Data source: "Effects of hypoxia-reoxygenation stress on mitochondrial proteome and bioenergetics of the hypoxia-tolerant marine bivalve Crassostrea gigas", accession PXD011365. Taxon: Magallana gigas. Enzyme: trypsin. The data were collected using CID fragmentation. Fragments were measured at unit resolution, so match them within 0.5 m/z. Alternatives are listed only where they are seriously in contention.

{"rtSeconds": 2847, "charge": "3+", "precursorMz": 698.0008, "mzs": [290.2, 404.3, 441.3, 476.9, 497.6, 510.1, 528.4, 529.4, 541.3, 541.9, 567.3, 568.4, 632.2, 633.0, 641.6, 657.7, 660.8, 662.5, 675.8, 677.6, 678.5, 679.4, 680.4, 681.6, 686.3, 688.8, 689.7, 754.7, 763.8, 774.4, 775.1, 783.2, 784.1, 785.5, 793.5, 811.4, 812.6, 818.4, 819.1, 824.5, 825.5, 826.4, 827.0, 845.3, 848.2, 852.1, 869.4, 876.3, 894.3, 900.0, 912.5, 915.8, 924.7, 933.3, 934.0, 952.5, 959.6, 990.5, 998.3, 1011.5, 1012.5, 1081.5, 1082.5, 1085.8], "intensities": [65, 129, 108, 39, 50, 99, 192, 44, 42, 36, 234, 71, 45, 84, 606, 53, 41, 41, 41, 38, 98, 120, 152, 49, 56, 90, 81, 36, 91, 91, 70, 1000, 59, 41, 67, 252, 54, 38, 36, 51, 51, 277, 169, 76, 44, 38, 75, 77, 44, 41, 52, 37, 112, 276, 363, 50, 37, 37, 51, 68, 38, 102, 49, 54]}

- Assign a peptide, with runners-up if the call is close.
  IIDVSPGETVEQQEYNDR
Posterior probability: 99%
Could also be: none

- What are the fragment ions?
  y2 = 290.2; y3 = 404.3; b4 = 441.3; b5 = 528.4; b5 isotope = 529.4; y8++ = 541.3; y4 = 567.3; y4 isotope = 568.4; y10++ = 641.6; y5-NH3 = 679.4; b14++ = 763.8; y13++ = 783.2; b8-H2O = 793.5; b8 = 811.4; y6 = 824.5; y14++ = 826.4; b9 = 912.5; y16-H2O++ = 924.7; y16++ = 933.3; y7 = 952.5; b17++ = 959.6; y8 = 1081.5; y8 isotope = 1082.5

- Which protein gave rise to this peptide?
  Uncharacterized protein (CGI_10022195, K1QM76), residues 25 to 42; the same sequence is also encoded elsewhere (other genes: 1).

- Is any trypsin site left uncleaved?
  None.

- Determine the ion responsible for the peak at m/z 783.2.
  m/z 783.2 represents y13++, namely the last 13 residues (PGETVEQQEYNDR), charge 2+.

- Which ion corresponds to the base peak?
  The identity of the m/z 783.2 peak is y13++: the last 13 residues (PGETVEQQEYNDR), charge 2+.